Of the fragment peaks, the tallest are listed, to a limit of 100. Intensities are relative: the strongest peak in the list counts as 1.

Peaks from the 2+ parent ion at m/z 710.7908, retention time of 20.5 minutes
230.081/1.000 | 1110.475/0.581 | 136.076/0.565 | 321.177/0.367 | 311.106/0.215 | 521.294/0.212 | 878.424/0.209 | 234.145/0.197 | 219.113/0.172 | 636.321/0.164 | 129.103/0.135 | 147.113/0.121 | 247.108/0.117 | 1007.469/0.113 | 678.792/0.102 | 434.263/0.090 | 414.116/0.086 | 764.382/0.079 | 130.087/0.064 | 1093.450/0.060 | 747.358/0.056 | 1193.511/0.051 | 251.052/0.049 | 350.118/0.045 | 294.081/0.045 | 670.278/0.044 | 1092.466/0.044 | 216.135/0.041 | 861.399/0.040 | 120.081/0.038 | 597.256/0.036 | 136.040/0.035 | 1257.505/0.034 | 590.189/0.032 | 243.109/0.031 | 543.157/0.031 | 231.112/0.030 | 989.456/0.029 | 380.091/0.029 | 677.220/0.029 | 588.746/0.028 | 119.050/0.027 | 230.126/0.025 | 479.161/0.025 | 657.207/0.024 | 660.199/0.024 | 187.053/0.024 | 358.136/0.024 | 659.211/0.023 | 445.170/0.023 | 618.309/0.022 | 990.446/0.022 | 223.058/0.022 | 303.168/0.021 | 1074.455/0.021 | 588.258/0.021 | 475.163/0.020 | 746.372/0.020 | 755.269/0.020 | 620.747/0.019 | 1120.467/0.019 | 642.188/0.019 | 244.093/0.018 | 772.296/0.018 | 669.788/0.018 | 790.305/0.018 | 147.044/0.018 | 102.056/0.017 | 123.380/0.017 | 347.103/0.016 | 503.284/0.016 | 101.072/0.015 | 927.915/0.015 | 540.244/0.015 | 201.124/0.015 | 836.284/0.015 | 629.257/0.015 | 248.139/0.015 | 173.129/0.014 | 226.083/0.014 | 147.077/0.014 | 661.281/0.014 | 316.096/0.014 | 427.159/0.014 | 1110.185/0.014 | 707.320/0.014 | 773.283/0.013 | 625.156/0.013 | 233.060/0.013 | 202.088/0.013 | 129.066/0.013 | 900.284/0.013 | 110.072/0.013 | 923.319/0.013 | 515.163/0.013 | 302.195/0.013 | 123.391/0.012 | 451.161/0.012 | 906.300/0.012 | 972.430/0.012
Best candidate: YM[Oxidation]CENQDSISSK
Assignment confidence: 0.99
Chemical formula: C56H89N15O24S2
Monoisotopic mass: 1419.5646 Da
Matched intensity: 68%
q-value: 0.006
Precursor neutral mass: 1419.567 Da
Residues the ladder does not order: none
What each peak is:
1110.475  y10
136.076  imm Y
321.177  y3
311.106  b2
521.294  y5
878.424  y8
234.145  y2
636.321  y6
129.103  y1-H2O
147.113  y1
247.108  b2-CH4SO
1007.469  y9
678.792  prec-CH4SO^2
434.263  y4
414.116  b3
764.382  y7
130.087  y1-NH3
1093.450  y10-NH3
747.358  y7-NH3
1193.511  y11-CH4SO
251.052  internal M[Oxidation]C
350.118  b3-CH4SO
1092.466  y10-H2O
216.135  y2-H2O
861.399  y8-NH3
597.256  y11-CH4SO^2
1257.505  y11
243.109  internal NQ
543.157  b4
989.456  y9-H2O
479.161  b4-CH4SO
657.207  b5
358.136  internal NQD
445.170  internal NQDS
618.309  y6-H2O
990.446  y9-NH3
223.058  internal M[Oxidation]C-CO
303.168  y3-H2O
475.163  internal CENQ
746.372  y7-H2O
620.747  y11-NH3^2
244.093  internal EN
102.056  imm E
347.103  internal CEN
503.284  y5-H2O
101.072  imm Q
201.124  internal SI
836.284  b7-CH4SO
629.257  y11^2
173.129  internal SI-CO
226.083  internal EN-H2O
233.060  internal CE
900.284  b7
923.319  b8-CH4SO
515.163  a4

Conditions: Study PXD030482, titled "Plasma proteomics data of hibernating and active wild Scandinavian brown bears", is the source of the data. The analysed material came from Ursus arctos arctos. Enzyme: trypsin. Measured on Q Exactive HF (HCD).